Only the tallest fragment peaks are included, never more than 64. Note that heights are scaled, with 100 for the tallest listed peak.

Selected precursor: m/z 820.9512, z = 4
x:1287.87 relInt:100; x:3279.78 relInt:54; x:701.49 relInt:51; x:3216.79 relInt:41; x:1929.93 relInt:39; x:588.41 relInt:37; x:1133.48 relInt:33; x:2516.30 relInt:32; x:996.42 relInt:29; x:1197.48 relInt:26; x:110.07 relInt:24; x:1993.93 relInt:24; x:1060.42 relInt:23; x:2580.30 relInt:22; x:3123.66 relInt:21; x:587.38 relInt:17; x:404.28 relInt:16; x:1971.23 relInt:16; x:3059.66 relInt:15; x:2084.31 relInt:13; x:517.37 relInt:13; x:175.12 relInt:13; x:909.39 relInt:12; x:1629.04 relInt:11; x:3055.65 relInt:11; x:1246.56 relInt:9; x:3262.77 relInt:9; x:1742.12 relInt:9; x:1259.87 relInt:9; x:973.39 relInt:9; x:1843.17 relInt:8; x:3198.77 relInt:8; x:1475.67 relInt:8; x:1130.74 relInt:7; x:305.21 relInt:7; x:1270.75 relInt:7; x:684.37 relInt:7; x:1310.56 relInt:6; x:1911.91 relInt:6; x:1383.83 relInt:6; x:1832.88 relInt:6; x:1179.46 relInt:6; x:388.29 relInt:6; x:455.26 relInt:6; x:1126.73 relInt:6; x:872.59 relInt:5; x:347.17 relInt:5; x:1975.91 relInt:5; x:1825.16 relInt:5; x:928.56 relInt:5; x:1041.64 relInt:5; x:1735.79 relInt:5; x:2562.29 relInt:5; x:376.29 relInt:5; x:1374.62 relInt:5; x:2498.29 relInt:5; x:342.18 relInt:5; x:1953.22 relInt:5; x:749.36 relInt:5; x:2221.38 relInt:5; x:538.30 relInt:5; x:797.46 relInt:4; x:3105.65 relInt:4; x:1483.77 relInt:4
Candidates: {"(tmtpro)-VLALPGK(tmtpro)PPFLTQLHSC(cam)FQTM(ox)DR": "confident"}
Calculated mass: 3279.7757 Da
Error: -0.0 ppm
Backbone bonds with an ion: 13 of 22
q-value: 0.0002
Measured neutral mass: 3279.776 Da
Order not fixed by the main ion series: P5-K7, P8-F10, C17-D22
Peak assignments:
x:1287.87 relInt:100 id:b7; x:3279.78 relInt:54 id:?; x:701.49 relInt:51 id:b4; x:3216.79 relInt:41 id:?; x:1929.93 relInt:39 id:y16-CH4SO; x:588.41 relInt:37 id:b3; x:1133.48 relInt:33 id:y9-CH4SO; x:2516.30 relInt:32 id:y19-CH4SO; x:996.42 relInt:29 id:y8-CH4SO; x:1197.48 relInt:26 id:y9; x:110.07 relInt:24 id:imm. H; x:1993.93 relInt:24 id:y16; x:1060.42 relInt:23 id:y8; x:2580.30 relInt:22 id:y19; x:3123.66 relInt:21 id:?; x:587.38 relInt:17 id:internal PGK(tmtpro); x:404.28 relInt:16 id:b1; x:1971.23 relInt:16 id:b13; x:3059.66 relInt:15 id:?; x:2084.31 relInt:13 id:b14; x:517.37 relInt:13 id:b2; x:175.12 relInt:13 id:y1; x:909.39 relInt:12 id:y7-CH4SO; x:1629.04 relInt:11 id:b10; x:3055.65 relInt:11 id:?; x:1246.56 relInt:9 id:y10-CH4SO; x:3262.77 relInt:9 id:?; x:1742.12 relInt:9 id:b11; x:1259.87 relInt:9 id:a7; x:973.39 relInt:9 id:y7; x:1843.17 relInt:8 id:b12; x:3198.77 relInt:8 id:?; x:1475.67 relInt:8 id:y12-CH4SO; x:1130.74 relInt:7 id:?; x:305.21 relInt:7 id:whole tag; x:1270.75 relInt:7 id:?; x:684.37 relInt:7 id:internal PPFLTQ; x:1310.56 relInt:6 id:y10; x:1911.91 relInt:6 id:?; x:1383.83 relInt:6 id:?; x:1832.88 relInt:6 id:y15-CH4SO; x:1179.46 relInt:6 id:y9-H2O; x:388.29 relInt:6 id:?; x:455.26 relInt:6 id:internal PPFL; x:1126.73 relInt:6 id:?; x:872.59 relInt:5 id:?; x:347.17 relInt:5 id:?; x:1975.91 relInt:5 id:y16-H2O; x:1825.16 relInt:5 id:b12-H2O; x:928.56 relInt:5 id:internal PGK(tmtpro)PPF; x:1041.64 relInt:5 id:?; x:1735.79 relInt:5 id:?; x:2562.29 relInt:5 id:y19-H2O; x:376.29 relInt:5 id:a1; x:1374.62 relInt:5 id:y11-CH4SO; x:2498.29 relInt:5 id:?; x:342.18 relInt:5 id:internal PPF; x:1953.22 relInt:5 id:b13-H2O; x:749.36 relInt:5 id:y6-CH4SO; x:2221.38 relInt:5 id:b15; x:538.30 relInt:5 id:?; x:797.46 relInt:4 id:?; x:3105.65 relInt:4 id:?; x:1483.77 relInt:4 id:?

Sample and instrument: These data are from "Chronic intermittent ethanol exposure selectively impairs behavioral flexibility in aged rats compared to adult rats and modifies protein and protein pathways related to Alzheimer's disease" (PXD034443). Material from Rattus norvegicus was analysed. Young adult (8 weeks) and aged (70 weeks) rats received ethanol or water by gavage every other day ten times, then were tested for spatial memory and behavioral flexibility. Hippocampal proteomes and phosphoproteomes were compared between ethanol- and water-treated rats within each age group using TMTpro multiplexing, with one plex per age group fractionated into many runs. Sample details: material: hippocampus; time: aged (70 weeks old at start); tmt mix: ethanol gavage and water gavage rats; fraction: 4. The proteins underwent trypsin digestion. Instrument of acquisition: Q Exactive HF.